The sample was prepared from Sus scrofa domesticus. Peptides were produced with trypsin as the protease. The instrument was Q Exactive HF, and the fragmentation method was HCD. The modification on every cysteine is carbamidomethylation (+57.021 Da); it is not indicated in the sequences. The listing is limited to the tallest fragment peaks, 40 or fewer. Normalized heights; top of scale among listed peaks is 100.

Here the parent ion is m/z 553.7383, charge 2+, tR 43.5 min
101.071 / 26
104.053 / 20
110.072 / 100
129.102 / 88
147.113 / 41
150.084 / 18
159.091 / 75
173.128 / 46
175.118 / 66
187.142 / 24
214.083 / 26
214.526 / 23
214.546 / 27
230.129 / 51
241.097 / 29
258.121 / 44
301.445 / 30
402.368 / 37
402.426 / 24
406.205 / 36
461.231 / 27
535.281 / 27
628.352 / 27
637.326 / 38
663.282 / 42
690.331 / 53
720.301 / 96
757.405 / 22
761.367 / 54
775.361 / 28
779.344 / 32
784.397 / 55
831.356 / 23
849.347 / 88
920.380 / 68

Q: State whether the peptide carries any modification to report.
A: None.

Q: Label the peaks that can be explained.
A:
175.118  y1
406.205  y4
663.282  y6
720.301  y7
849.347  y8
920.380  y9
258.121  b2
230.129  a2
159.091  imm W

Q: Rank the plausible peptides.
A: WAEGPCGSSR (confidence 0.99)

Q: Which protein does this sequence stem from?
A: CD93 (CD93, M5DFC0), residues 159 to 168.

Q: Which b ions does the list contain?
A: b2.